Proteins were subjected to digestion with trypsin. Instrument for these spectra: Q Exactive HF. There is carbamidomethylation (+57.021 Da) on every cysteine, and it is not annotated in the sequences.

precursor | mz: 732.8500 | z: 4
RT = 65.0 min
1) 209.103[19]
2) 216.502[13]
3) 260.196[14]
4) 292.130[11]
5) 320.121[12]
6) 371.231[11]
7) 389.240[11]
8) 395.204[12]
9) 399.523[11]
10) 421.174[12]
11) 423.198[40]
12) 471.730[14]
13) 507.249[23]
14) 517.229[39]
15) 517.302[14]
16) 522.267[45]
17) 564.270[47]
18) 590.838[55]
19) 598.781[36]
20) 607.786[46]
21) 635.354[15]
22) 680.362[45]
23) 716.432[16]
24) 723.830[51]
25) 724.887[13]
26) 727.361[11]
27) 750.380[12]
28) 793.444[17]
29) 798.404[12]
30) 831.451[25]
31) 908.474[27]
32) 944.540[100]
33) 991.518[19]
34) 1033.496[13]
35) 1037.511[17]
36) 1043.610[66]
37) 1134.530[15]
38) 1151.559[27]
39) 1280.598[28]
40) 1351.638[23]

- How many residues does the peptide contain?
  The peptide is 28 residues long.

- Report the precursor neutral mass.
  Taking the proton mass 1.00728 off the m/z and then multiplying by 4 gives 2927.371 Da.

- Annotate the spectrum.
  260.20  y2 +LK
389.24  y3 +E
517.30  y4 +Q
680.36  y5 +Y
793.44  y6 +I
908.47  y7 +D
1037.51  y8 +E
1151.56  y9 +N
1280.60  y10 +E
1351.64  y11 +A
209.10  b2 +HA
517.23  b6
727.36  b8 +PL
798.40  b9 +A
471.73  b11²⁺ +SG
507.25  b12²⁺ +A
564.27  b13²⁺ +N
607.79  b14²⁺ +S
371.23  y3-H2O
1134.53  y9-NH3
598.78  b14-H2O²⁺
723.83  b16-H2O²⁺
292.13  int(YQ)
421.17  int(YQE)

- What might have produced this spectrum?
  HAGGGHPLASGANSYSLAENEDIYQELK, probability 99%